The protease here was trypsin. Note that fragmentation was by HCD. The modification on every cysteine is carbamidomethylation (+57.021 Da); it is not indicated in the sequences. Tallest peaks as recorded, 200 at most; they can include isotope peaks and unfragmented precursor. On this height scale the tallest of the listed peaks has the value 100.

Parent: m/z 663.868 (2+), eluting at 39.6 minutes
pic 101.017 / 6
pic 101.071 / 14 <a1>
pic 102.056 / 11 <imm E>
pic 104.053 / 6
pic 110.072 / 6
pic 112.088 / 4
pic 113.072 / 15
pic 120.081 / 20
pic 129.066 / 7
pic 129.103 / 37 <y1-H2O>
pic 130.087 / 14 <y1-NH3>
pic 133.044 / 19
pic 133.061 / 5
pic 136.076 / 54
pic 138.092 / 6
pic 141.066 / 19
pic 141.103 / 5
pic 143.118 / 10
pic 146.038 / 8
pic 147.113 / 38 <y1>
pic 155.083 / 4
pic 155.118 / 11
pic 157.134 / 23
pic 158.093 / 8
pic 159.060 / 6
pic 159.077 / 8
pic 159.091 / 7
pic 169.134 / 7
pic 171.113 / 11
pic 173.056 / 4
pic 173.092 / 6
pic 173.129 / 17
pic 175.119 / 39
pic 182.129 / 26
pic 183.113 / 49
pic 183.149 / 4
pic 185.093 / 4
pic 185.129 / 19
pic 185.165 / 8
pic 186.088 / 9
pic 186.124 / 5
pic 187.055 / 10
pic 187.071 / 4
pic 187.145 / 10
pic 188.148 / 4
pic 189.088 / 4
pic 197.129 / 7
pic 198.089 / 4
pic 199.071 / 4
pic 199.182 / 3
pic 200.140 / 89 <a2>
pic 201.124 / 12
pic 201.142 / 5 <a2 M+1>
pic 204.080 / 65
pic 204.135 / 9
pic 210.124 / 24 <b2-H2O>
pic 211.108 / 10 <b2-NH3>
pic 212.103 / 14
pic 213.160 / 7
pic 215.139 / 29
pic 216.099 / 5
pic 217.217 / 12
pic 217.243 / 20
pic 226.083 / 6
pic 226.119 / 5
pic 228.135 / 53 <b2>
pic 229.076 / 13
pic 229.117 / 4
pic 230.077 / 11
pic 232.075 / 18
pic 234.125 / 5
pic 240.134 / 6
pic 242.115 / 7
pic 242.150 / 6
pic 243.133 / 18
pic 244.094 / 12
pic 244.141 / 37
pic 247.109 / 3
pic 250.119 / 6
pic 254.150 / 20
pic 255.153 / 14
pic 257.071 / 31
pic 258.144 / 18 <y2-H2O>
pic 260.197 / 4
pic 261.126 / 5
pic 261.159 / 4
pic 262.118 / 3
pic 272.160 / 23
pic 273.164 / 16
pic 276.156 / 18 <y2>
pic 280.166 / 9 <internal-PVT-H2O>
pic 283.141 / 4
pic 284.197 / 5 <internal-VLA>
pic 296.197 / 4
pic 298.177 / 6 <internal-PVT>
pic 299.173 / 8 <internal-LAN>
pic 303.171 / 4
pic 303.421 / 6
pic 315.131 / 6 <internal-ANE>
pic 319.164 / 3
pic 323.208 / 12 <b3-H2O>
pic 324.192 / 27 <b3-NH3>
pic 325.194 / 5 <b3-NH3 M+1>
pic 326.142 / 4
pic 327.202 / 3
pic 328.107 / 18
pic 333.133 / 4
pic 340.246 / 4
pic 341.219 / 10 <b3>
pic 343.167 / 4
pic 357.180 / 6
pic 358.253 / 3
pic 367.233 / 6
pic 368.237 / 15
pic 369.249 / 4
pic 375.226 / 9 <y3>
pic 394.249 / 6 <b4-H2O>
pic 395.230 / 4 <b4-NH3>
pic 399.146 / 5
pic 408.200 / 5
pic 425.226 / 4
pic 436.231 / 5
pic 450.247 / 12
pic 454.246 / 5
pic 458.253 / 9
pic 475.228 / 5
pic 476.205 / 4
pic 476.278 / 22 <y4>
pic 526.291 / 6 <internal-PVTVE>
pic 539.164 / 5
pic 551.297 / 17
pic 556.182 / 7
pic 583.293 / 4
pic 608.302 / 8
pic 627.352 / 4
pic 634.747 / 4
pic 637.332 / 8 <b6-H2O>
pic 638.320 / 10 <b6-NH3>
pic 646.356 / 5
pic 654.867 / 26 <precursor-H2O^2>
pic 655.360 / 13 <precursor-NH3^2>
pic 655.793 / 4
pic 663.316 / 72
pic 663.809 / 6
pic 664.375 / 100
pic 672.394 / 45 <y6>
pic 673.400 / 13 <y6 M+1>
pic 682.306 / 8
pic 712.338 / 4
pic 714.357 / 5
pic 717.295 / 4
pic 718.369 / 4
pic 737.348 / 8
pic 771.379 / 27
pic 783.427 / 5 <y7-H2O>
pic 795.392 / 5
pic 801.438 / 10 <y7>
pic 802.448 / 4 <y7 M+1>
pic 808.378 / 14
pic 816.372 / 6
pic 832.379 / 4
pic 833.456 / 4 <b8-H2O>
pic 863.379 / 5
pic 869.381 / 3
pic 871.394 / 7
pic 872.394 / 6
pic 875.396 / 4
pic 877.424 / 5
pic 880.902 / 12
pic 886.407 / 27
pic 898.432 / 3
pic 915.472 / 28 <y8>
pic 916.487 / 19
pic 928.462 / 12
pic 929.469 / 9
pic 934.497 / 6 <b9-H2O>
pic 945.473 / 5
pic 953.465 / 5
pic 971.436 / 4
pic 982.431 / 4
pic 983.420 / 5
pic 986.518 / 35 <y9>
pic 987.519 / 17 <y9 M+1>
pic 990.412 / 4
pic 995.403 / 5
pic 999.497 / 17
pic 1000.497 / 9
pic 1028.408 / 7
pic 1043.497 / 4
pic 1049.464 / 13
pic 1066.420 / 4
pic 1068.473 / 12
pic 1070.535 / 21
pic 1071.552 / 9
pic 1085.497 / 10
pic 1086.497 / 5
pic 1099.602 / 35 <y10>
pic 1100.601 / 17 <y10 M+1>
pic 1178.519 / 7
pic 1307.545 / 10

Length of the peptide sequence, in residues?
Length: 12 residues.

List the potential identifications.
QVLANEPVTVEK, probability 0.99
Probably mixed in: CAPNNKEEYNGYTGAFR (3+, m/z 664.30): y1 175.119, b2 232.075, y4 450.247, y5 551.297, y6 714.357, y7 771.379